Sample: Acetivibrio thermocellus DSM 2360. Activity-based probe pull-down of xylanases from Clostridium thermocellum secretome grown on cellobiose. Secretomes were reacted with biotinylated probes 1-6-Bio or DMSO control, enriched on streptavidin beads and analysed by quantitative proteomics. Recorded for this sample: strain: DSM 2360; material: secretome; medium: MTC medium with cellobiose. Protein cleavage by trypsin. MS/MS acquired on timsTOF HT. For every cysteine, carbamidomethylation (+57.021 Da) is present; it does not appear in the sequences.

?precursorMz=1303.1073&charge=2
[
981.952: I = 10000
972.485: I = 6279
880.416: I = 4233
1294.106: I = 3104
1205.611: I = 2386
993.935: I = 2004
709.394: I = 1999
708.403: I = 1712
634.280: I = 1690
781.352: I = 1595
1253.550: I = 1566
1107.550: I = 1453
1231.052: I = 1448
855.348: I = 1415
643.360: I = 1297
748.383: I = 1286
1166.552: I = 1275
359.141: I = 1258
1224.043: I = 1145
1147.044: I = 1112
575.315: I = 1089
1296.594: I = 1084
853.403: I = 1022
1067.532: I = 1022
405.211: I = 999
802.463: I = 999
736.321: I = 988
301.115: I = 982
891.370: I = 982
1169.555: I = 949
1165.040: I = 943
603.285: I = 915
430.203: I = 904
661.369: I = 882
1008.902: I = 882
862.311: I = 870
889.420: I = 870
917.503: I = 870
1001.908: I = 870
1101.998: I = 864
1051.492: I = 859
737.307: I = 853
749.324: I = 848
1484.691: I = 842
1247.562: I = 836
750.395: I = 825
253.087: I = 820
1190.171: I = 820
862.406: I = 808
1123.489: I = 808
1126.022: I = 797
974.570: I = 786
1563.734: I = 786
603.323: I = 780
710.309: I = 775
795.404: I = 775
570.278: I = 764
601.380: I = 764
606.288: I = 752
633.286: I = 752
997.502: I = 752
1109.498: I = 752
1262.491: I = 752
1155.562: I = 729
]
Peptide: IYGAGGDFVNEEGTQATFSSENALK
Confidence in the match: highly likely, 90%
Other possibilities: nothing close
Molecular formula: C113H169N29O42 | Mass error: +0.8 ppm | Explained intensity: 20% | Backbone bonds with an ion: 8 of 24 | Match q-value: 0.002 | Measured neutral mass: 2604.200 Da | Peptide ends: one end was not made by the enzyme | Order not fixed by the main ion series: I1-Y2, G3-A4, G5-D7, N10-E11, E12-Q15, A16-F18, S19-K25
Peaks accounted for:
[
981.952: I = 10000 <unassigned>
972.485: I = 6279 <unassigned>
880.416: I = 4233 <b9>
1294.106: I = 3104 <p-H2O++>
1205.611: I = 2386 <unassigned>
993.935: I = 2004 <unassigned>
709.394: I = 1999 <unassigned>
708.403: I = 1712 <unassigned>
634.280: I = 1690 <b7>
781.352: I = 1595 <b8>
1253.550: I = 1566 <unassigned>
1107.550: I = 1453 <unassigned>
1231.052: I = 1448 <unassigned>
855.348: I = 1415 <unassigned>
643.360: I = 1297 <unassigned>
748.383: I = 1286 <y7>
1166.552: I = 1275 <unassigned>
359.141: I = 1258 <unassigned>
1224.043: I = 1145 <unassigned>
1147.044: I = 1112 <unassigned>
575.315: I = 1089 <unassigned>
1296.594: I = 1084 <unassigned>
853.403: I = 1022 <unassigned>
1067.532: I = 1022 <y10>
405.211: I = 999 <b4>
802.463: I = 999 <unassigned>
736.321: I = 988 <unassigned>
301.115: I = 982 <unassigned>
891.370: I = 982 <unassigned>
1169.555: I = 949 <unassigned>
1165.040: I = 943 <y23++>
603.285: I = 915 <unassigned>
430.203: I = 904 <unassigned>
661.369: I = 882 <unassigned>
1008.902: I = 882 <unassigned>
862.311: I = 870 <unassigned>
889.420: I = 870 <unassigned>
917.503: I = 870 <unassigned>
1001.908: I = 870 <unassigned>
1101.998: I = 864 <unassigned>
1051.492: I = 859 <unassigned>
737.307: I = 853 <unassigned>
749.324: I = 848 <unassigned>
1484.691: I = 842 <unassigned>
1247.562: I = 836 <unassigned>
750.395: I = 825 <unassigned>
253.087: I = 820 <unassigned>
1190.171: I = 820 <unassigned>
862.406: I = 808 <b9-H2O>
1123.489: I = 808 <b11>
1126.022: I = 797 <unassigned>
974.570: I = 786 <unassigned>
1563.734: I = 786 <unassigned>
603.323: I = 780 <unassigned>
710.309: I = 775 <unassigned>
795.404: I = 775 <unassigned>
570.278: I = 764 <unassigned>
601.380: I = 764 <unassigned>
606.288: I = 752 <a7>
633.286: I = 752 <unassigned>
997.502: I = 752 <unassigned>
1109.498: I = 752 <unassigned>
1262.491: I = 752 <unassigned>
1155.562: I = 729 <unassigned>
]